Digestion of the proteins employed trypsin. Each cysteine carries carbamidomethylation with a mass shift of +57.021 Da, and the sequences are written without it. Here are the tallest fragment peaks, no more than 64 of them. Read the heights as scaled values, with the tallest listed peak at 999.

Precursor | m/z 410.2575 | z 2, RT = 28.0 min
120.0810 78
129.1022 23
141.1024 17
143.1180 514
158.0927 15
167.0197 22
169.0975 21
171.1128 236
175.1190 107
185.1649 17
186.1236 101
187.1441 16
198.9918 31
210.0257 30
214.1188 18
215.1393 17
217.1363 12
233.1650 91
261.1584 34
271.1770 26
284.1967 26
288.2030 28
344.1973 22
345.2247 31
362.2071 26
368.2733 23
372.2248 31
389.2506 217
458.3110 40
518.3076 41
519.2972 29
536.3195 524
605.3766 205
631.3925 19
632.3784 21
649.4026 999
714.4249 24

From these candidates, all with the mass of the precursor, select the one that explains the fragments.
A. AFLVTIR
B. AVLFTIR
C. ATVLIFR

(B)
Looking at matched b and y ions, we get 3 for A, 7 for B and 1 for C.

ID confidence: very strong, 99%
Ion assignments: 120.0810 = F immonium, 143.1180 = a2, 158.0927 = y1-NH3, 171.1128 = b2, 175.1190 = y1, 187.1441 = internal TI-CO, 215.1393 = internal TI, 233.1650 = internal LF-CO, 261.1584 = internal LF, 271.1770 = y2-NH3, 284.1967 = b3, 288.2030 = y2, 344.1973 = internal LFT-H2O, 362.2071 = internal LFT, 372.2248 = y3-NH3, 389.2506 = y3, 518.3076 = y4-H2O, 519.2972 = y4-NH3, 536.3195 = y4, 631.3925 = y5-H2O, 632.3784 = y5-NH3, 649.4026 = y5